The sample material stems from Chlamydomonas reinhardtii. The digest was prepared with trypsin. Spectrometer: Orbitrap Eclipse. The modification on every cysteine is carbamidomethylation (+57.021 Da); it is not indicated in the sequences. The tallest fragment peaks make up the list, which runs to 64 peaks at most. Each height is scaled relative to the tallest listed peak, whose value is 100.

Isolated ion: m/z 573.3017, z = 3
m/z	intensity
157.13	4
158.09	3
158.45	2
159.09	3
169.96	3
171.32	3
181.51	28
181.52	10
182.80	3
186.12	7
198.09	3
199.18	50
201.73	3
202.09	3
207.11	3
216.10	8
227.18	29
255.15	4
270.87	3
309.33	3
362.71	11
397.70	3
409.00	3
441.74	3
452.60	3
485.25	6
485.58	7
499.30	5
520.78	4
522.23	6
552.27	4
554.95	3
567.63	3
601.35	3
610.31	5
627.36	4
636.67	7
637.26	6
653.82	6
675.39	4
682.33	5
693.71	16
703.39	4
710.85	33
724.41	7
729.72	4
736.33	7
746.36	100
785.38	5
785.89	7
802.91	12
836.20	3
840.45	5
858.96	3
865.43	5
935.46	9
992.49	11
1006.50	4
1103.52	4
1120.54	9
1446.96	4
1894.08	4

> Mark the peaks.
158.09	y1-NH3
199.18	a2
227.18	b2
522.23	y4
610.31	y11++
637.26	y5
653.82	y12++
682.33	y13++
710.85	y14++
736.33	y6
746.36	y15++
802.91	y16++
935.46	y8
1006.50	y9
1103.52	y10-NH3
1120.54	y10

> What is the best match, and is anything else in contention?
* LLAGGSVNAAKVDEMSR (very strong)

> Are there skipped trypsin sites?
Yes: after K11 (1 in all).